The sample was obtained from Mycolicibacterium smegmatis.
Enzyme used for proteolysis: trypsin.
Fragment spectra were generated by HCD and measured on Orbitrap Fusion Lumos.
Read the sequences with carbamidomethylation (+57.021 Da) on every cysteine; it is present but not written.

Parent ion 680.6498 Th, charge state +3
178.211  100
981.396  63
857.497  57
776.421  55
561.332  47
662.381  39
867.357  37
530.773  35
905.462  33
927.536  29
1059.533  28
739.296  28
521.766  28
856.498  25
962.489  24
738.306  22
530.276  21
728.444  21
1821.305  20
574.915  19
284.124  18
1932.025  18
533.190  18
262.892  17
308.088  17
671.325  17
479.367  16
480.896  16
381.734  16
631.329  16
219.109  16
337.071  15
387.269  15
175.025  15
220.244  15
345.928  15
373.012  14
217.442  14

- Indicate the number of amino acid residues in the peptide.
  18 residues long.

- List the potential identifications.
  1) (ac)-SDQHTQQNPGENTSSLVR | confident, 99%

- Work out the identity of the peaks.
  - y3, 387.269
- y5, 561.332
- y6, 662.381
- y7, 776.421
- y8, 905.462
- y9, 962.489
- y10, 1059.533
- y10++, 530.276
- b6, 739.296
- b7, 867.357
- b8, 981.396
- y10-NH3++, 521.766
- internal PGE, 284.124

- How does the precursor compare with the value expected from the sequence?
  Compared with the calculated m/z (680.6508), the error amounts to -1.4 ppm.

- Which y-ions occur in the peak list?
  y3, y5, y6, y7, y8, y9 and y10.

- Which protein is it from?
  Branched-chain amino acid ABC transporter, permease protein (MSMEG_3249, A0QXC2), residues 2 to 19.